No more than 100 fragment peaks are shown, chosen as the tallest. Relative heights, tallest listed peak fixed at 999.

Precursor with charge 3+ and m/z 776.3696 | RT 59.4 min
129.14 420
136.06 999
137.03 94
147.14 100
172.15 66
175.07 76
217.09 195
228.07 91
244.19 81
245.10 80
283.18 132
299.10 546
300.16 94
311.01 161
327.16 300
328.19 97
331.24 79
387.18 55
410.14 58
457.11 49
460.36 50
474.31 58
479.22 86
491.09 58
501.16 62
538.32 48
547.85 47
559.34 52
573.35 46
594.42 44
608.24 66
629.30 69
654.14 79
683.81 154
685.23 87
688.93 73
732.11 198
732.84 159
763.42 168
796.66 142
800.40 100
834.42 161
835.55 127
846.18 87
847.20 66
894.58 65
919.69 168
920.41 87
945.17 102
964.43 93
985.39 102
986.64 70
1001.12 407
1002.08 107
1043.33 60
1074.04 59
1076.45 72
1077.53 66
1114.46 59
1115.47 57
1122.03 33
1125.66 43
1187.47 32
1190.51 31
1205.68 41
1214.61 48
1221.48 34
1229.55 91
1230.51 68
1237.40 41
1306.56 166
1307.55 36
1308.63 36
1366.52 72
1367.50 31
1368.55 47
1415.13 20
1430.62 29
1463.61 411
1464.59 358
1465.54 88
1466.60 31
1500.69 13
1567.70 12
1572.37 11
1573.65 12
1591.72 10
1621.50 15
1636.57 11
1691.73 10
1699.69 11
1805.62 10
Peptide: YYYFVKPHDEWGLQYYR (confident)
Precursor mass error: +1.0 ppm
Explained intensity: 46%
Bond coverage: 12 of 16
Observed mass: 2326.087 Da
Labelled peaks:
- y_1, 175.07
- y_3, 501.16
- y_4, 629.30
- y_7, 985.39
- y_8, 1114.46
- y_9, 1229.55
- y_10, 1366.52
- y_10^2, 683.81
- y_11, 1463.61
- y_11^2, 732.11
- y_12, 1591.72
- y_12^2, 796.66
- y_13^2, 846.18
- y_14^2, 919.69
- y_15^2, 1001.12
- b_2, 327.16
- a_2, 299.10
- imm(Y), 136.06
- y_9 13C, 1230.51
- y_10 13C, 1367.50
- y_11 13C, 1464.59

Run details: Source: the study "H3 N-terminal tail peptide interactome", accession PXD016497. The origin of the sample is Xenopus laevis. enzyme=trypsin. Note that the data were acquired on Orbitrap Fusion with HCD fragmentation. Fragments were measured at unit resolution, so match them within 0.5 m/z.